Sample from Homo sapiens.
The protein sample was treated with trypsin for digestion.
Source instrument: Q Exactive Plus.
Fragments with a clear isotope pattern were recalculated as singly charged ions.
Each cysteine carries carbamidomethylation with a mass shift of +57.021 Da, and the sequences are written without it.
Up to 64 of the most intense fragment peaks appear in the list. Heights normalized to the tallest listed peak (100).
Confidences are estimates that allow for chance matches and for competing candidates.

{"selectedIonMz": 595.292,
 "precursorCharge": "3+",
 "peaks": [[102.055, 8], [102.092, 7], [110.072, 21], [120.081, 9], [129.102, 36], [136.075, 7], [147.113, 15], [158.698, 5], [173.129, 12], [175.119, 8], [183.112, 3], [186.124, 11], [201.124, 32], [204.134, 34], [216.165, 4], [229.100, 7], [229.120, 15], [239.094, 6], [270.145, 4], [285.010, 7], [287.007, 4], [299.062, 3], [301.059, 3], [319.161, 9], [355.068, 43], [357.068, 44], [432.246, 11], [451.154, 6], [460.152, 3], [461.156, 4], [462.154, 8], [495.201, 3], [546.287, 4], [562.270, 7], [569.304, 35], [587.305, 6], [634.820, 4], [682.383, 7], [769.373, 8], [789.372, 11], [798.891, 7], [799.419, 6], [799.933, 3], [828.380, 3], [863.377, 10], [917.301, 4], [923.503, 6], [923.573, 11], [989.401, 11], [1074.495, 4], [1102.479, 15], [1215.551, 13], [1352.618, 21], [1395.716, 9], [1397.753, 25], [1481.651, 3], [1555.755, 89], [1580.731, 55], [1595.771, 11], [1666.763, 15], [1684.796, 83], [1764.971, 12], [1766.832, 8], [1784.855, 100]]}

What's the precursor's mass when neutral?
1782.854 Da; that is (m/z − 1.00728) times 3.

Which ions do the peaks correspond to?
y1 +K 147.113
y2 +G 204.134
y3 +D 319.161
y4 +L 432.246
y5 +H 569.304
y6 +I 682.383
y12 1395.716
y13 +C 1555.755
y14 +E 1684.796
y14^3+ 562.270
b2 +VE 229.120
b8 989.401
b8^2+ 495.201
b9 +L 1102.479
b10 +I 1215.551
b11 +H 1352.618
b13 +LD 1580.731
y1-18 129.102
y2-18 186.124
y13-18^2+ 769.373
y14-18 1666.763
a2 201.124
Imm-E 102.055
Imm-H 110.072

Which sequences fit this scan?
VECARDEELIHLDGK 99%